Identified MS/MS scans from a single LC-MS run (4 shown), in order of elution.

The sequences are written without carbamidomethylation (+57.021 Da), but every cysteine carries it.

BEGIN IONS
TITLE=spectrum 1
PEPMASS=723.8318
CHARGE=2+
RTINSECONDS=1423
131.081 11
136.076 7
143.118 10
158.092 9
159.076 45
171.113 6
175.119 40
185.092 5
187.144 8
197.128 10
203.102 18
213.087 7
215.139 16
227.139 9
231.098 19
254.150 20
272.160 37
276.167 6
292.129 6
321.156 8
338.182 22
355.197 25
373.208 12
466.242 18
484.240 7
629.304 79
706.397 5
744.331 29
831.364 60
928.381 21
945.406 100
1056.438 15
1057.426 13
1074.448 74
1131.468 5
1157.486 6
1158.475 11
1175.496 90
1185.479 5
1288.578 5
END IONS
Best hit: TGLTENSDYQYR
Certainty: confident
Matched peaks:
131.081 a2
136.076 immonium Y
143.118 int. GL-CO
158.092 y1-NH3
159.076 b2
171.113 int. GL
175.119 y1
187.144 int. LT-CO
197.128 int. LT-H2O
203.102 int. TE-CO
213.087 int. TE-H2O
215.139 int. LT
231.098 int. TE
254.150 b3-H2O
272.160 b3
292.129 int. YQ
321.156 y2-NH3
338.182 y2
355.197 b4-H2O
373.208 b4
466.242 y3
484.240 b5-H2O
629.304 y4
744.331 y5
831.364 y6
928.381 y7-NH3
945.406 y7
1056.438 y8-H2O
1057.426 y8-NH3
1074.448 y8
1157.486 y9-H2O
1158.475 y9-NH3
1175.496 y9
1288.578 y10

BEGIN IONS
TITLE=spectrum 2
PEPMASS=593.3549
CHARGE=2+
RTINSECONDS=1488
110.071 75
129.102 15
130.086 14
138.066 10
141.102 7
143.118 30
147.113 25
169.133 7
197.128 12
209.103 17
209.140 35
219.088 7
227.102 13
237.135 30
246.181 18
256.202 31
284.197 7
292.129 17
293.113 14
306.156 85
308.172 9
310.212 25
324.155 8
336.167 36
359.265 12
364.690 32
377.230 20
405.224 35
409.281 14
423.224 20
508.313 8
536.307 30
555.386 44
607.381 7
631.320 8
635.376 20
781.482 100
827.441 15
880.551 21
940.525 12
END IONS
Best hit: PAHVPEPVLVK
Certainty: confident
Matched peaks:
110.071 immonium H
129.102 y1-H2O
130.086 y1-NH3
141.102 a2
147.113 y1
169.133 int. VP-CO
197.128 int. VP
209.103 int. AH
209.140 int. HV-CO
227.102 int. PE
237.135 int. HV
246.181 y2
306.156 b3
308.172 int. AHV
310.212 int. PVL
324.155 int. PEP
359.265 y3
364.690 b7++
377.230 a4
405.224 b4
409.281 int. PVLV
423.224 int. VPEP
536.307 int. PEPVL
555.386 y5
631.320 b6
635.376 int. PEPVLV
781.482 y7
827.441 b8
880.551 y8
940.525 b9

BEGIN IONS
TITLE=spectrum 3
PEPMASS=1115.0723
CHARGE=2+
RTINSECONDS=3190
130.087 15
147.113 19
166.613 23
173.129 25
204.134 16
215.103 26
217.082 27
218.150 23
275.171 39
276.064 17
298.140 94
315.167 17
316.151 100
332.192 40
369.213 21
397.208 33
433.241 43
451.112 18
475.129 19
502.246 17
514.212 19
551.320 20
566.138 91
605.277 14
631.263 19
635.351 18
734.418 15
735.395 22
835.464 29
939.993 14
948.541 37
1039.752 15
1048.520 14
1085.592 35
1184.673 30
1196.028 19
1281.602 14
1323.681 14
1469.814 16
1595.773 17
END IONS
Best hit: VDTVSEEGDIVHLTTSITNAK
Certainty: confident
Matched peaks:
130.087 y1-NH3
147.113 y1
215.103 b2
217.082 int. DT
218.150 y2
298.140 b3-H2O
315.167 y3-NH3
316.151 b3
332.192 y3
397.208 b4-H2O
433.241 y4
502.246 b5
734.418 y7
735.395 y14++
835.464 y8
948.541 y9
1085.592 y10
1184.673 y11
1281.602 b12
1469.814 y14

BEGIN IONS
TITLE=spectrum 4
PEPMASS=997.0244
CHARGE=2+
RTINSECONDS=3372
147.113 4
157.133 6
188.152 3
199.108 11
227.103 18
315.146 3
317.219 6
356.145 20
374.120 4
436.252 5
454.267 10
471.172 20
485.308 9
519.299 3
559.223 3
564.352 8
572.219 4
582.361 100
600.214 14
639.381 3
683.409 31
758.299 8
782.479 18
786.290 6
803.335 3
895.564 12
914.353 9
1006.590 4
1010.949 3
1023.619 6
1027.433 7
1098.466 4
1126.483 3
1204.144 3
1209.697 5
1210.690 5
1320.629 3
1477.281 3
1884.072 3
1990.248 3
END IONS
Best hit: ALPEEDEWQIVTPPAGLK
Certainty: confident
Matched peaks:
147.113 y1
157.133 a2
199.108 int. TP
227.103 int. PE
315.146 int. WQ
317.219 y3
356.145 int. PEE
374.120 int. EED
436.252 int. PPAGL
471.172 int. PEED
485.308 y5
582.361 y6
600.214 int. PEEDE
683.409 y7
782.479 y8
786.290 int. PEEDEW
895.564 y9
1006.590 y10-NH3
1023.619 y10
1098.466 b9
1209.697 y11
1210.690 y11 isotope

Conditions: The sample comes from Homo sapiens. Experimental condition: clinical group: histologically normal; time: adult; material: heart; extract: basic reversed-phase peptide fractionation; method: basic reversed-phase fractionation, LTQ Orbitrap Velos; fraction: 08. Fragmentation | HCD.